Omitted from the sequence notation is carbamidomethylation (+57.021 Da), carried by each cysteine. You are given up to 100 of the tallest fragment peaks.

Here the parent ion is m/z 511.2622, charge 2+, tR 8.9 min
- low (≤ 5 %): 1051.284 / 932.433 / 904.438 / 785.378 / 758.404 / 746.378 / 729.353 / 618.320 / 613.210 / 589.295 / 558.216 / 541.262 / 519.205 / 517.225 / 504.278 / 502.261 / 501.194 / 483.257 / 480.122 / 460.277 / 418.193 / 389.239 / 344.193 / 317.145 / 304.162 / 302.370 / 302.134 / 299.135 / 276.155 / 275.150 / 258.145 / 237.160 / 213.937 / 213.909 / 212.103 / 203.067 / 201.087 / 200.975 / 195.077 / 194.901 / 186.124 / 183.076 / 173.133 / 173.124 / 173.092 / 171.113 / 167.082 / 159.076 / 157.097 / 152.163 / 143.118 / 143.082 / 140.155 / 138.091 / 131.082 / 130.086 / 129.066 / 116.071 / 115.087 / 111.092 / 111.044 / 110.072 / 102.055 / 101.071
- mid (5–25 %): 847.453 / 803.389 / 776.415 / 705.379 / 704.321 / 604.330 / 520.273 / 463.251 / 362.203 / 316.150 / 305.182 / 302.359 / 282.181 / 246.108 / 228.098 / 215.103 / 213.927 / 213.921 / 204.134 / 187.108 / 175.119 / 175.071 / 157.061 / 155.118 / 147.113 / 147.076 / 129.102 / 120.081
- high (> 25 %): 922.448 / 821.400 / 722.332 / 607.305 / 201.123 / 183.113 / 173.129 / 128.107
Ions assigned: 228.098 is b3-H2O, 705.379 is y7, 776.415 is y8, 604.330 is y6, 129.102 is y1-H2O, 246.108 is b3, 847.453 is y9, 147.076 is a2, 175.071 is b2, 157.061 is b2-H2O, 147.113 is y1, 276.155 is y2, 317.145 is b4, 258.145 is y2-H2O, 102.055 is Imm-E, 389.239 is y3, 130.086 is y1-NH3, 758.404 is y8-H2O, 502.261 is precursor-H2O++, 418.193 is b5, 299.135 is b4-H2O, 460.277 is y4
Sequences that fit:
- SSAATGSAIEK (99%)
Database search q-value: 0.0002 | Source protein: Ferrochelatase (hemH, Q5ZYE7) | Protein positions: 128-138 | Species: Legionella pneumophila

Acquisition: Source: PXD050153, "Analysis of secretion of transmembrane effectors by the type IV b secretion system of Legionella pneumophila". The biological material was derived from Legionella pneumophila. Protease used: trypsin. Instrument = Q Exactive; fragmentation = HCD.